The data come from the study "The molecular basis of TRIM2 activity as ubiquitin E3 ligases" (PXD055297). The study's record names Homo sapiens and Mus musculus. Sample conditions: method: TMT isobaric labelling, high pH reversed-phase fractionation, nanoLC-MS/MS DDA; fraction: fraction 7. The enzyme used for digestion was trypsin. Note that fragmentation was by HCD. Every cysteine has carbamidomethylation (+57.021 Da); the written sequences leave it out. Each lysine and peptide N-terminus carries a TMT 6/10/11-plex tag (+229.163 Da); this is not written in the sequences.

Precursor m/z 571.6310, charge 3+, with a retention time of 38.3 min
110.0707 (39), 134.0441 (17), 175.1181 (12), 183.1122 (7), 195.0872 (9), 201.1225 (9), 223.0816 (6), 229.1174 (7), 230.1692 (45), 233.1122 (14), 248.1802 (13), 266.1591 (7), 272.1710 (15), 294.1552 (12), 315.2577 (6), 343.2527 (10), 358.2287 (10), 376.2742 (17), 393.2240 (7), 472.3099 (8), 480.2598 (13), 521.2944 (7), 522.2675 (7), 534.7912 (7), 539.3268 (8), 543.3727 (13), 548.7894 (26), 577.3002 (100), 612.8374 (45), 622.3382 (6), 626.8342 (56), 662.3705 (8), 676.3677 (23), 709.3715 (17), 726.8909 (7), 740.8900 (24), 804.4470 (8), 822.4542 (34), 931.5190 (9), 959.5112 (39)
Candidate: QYTSIHHGVVEVD (confidence 0.99)
Molecular formula: C73[13C]4H118N19[15N]O24
Calculated monoisotopic mass: 1711.8732 Da
Precursor mass error: -1.2 ppm
Explained intensity: 74%
Bond coverage: 12 of 12
Measured neutral mass: 1711.871 Da
Order taken from the database: none
Fragment matches:
134.04,y1
233.11,y2
358.23,b1
521.29,b2
622.34,b3
709.37,b4
822.45,b5
959.51,b6
480.26,b6++
548.79,b7++
577.30,b8++
626.83,b9++
676.37,b10++
740.89,b11++
804.45,b5-H2O
931.52,a6
183.11,internal SI-H2O
195.09,internal HG
201.12,internal SI
229.12,internal VE
294.16,internal HGV
393.22,internal HGVV
110.07,immonium H
230.17,whole tag